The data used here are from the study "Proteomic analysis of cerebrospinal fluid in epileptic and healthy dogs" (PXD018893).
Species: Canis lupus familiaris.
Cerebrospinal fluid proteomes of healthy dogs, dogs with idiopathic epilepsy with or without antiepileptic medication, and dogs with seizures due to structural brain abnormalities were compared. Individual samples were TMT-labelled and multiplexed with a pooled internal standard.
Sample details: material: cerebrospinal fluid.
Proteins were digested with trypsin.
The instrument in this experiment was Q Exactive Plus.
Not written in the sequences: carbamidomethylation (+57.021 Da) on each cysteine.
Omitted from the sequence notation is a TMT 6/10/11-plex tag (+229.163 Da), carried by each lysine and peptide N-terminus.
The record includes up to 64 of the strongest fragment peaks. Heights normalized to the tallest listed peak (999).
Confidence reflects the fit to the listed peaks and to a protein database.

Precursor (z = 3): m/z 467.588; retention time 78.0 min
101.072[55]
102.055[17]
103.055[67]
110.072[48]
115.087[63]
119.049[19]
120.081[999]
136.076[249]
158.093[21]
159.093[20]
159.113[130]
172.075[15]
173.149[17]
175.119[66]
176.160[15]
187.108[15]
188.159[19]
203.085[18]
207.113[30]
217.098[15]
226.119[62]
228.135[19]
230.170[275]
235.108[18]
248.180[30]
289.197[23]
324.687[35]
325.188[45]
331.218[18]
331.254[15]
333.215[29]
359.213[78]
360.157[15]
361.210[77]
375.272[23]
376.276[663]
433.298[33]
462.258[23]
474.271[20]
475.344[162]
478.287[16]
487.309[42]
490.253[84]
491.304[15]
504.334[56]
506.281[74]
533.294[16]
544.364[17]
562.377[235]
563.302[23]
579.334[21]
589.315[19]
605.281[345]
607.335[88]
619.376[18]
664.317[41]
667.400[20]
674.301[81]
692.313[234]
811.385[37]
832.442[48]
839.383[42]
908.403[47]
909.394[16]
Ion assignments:
376.276 y1+
475.344 y2+
562.377 y3+
361.210 b1+
490.253 b2+
605.281 b3+
692.313 b4+
839.383 b5+
544.364 y3-H2O+
674.301 b4-H2O+
908.403 b6-H2O+
333.215 a1+
462.258 a2+
664.317 a4+
811.385 a5+
159.113 internal SV-CO
187.108 internal SV
207.113 internal SF-CO
217.098 internal SF-H2O
235.108 internal SF
102.055 imm E
120.081 imm F
230.170 cleaved tag
Possible peptides:
#1 MEDSFSVK: 0.99
PTMs: only the fixed ones | Molecular formula: C56[13C]8H103N11[15N]2O19S | Theoretical neutral mass: 1399.7423 Da | Matched intensity: 70% | Bond coverage: 7 of 7